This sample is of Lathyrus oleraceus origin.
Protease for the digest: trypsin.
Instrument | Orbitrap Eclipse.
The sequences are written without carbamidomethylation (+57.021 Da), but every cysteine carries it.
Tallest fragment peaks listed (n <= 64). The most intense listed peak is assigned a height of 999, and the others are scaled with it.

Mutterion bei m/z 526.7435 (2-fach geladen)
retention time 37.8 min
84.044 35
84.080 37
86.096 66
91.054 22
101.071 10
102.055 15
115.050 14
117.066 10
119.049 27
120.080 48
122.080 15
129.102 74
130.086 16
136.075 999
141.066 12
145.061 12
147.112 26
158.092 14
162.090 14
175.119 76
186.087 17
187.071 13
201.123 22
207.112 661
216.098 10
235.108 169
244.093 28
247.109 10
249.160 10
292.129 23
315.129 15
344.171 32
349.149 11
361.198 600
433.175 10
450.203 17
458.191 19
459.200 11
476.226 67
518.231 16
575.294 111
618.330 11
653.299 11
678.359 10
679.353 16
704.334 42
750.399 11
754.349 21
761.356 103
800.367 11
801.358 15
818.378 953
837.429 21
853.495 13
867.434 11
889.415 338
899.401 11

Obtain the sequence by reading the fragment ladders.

The precursor ion (m/z 526.7435, charge 2+) has a neutral mass of 1051.472 Da.

The y series is read from the C-terminus and starts from water plus a proton (19.018):
y1 175.119: +156.101 = R
y2 361.198: +186.079 = W
y3 476.226: +115.028 = D
y4 575.294: +99.068 = V
y5 704.334: +129.040 = E
y6 761.356: +57.022 = G
y7 818.378: +57.022 = G
y8 889.415: +71.037 = A
From the last y ion up to MH+: 163.06 = Y

Beginning at a proton (1.007), read the b ions from the N-terminus:
b2 235.108: +234.101 = a gap that fits A + Y, or F + S, or H + P (order open)
b3 292.129: +57.021 = G
b4 349.149: +57.020 = G

Spectrum assigned to YAGGEVDWR (calc. 1051.472 Da).

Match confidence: 99%
Peak identities: Imm-Y 136.08 | y7 818.38 | a2 207.11 | y2 361.20 | y8 889.42 | b2 235.11 | y4 575.29 | y6 761.36 | y1 175.12 | y3 476.23 | y5 704.33 | Imm-E-H2O 84.04 | y2-NH3 344.17 | int GGE 244.09 | b3 292.13 | int AGG 186.09 | parent-NH3++ 518.23 | int AGGE 315.13 | y7-NH3 801.36 | Imm-E 102.06 | y1-NH3 158.09 | int GG 115.05 | int GE 187.07 | y3-NH3 459.20 | y7-H2O 800.37 | b4 349.15